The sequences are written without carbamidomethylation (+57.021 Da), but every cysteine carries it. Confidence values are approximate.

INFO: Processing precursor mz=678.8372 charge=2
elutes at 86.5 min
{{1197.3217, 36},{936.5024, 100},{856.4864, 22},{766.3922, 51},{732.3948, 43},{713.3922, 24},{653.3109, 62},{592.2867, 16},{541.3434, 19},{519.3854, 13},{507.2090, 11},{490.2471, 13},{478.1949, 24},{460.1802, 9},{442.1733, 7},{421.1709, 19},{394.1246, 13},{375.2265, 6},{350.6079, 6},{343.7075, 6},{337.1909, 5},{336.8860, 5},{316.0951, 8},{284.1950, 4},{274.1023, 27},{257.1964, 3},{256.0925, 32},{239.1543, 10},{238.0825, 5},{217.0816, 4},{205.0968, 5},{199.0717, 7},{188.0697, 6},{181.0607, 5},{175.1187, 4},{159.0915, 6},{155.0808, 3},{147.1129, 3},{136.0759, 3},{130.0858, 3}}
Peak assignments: 130.0858: y1-17, 136.0759: imm(Y), 147.1129: y1, 199.0717: b2-18, 205.0968: GF internal, 217.0816: b2, 256.0925: b3-18, 274.1023: b3, 284.1950: GLI internal, 375.2265: y3, 394.1246: YDD internal, 421.1709: b4, 460.1802: b5-18, 478.1949: b5, 490.2471: y4, 507.2090: IYDD internal, 653.3109: y5, 766.3922: y6, 936.5024: y8
Hits:
  [Formyl]-STGFGLIYDDLK [0.90]
Modified residues: formylation on the N-terminus
Elemental formula: C62H93N13O21
Error: -0.8 ppm
Intensity explained: 61%
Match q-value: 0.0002
From protein: 40S ribosomal protein S24 (CHLRE_10g456200v5, A8I0I1)
Location: 71-82
Species: Chlamydomonas reinhardtii
Observed mass: 1355.660 Da
Stretches of unproven order: S1-T2, D10-L11

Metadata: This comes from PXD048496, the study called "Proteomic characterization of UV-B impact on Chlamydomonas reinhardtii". Derived from Chlamydomonas reinhardtii. Sample conditions: material: cells, membrane-enriched pellet; treatment: UV-B; time: 16 h; medium: High Salt Medium. The digestion used trypsin. Acquired on Q Exactive HF.